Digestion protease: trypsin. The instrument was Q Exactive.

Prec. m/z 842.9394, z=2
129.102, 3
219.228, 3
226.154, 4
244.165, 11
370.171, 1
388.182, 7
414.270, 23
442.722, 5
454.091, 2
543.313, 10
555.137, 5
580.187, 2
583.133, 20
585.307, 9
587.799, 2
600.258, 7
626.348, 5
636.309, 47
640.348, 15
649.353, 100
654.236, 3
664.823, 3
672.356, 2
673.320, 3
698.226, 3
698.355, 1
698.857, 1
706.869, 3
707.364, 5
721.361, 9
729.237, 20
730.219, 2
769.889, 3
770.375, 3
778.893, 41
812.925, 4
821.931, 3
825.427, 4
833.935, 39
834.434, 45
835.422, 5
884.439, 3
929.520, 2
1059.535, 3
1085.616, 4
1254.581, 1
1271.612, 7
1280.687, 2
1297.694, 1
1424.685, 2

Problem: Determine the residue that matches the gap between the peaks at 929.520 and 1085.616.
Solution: The gap comes to 156.096. The residue that fits is arginine (R), residue mass 156.101.

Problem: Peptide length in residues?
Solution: 15 residues.

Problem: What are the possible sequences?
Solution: SGKDPDRFRPDGLPK - 99%

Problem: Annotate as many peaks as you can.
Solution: 129.102 y1-H2O; 226.154 y2-H2O; 244.165 y2; 370.171 b4-H2O; 388.182 b4; 414.270 y4; 543.313 y9++; 600.258 b6; 626.348 y6; 636.309 b11++; 640.348 y11-H2O++; 649.353 y11++; 664.823 b12++; 672.356 internal PDRFR; 698.355 y12-NH3++; 698.857 y12-NH3++ isotope; 706.869 y12++; 721.361 b13++; 769.889 b14++; 833.935 parent-H2O++; 834.434 parent-NH3++; 929.520 y8; 1059.535 b9; 1085.616 y9; 1254.581 b11-NH3; 1271.612 b11; 1297.694 y11; 1424.685 b13-NH3

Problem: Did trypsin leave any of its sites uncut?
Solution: n = 2; after K3 and R7.

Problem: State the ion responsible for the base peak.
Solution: mz=649.353; ion=y11++; description=the last 11 residues (PDRFRPDGLPK), charge 2+

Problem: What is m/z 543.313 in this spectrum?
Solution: Ion y9++ is the peak at m/z 543.313: the last 9 residues (RFRPDGLPK), charge 2+.

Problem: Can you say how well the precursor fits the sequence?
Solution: theoretical_mz=842.9419; error=-3.0 ppm.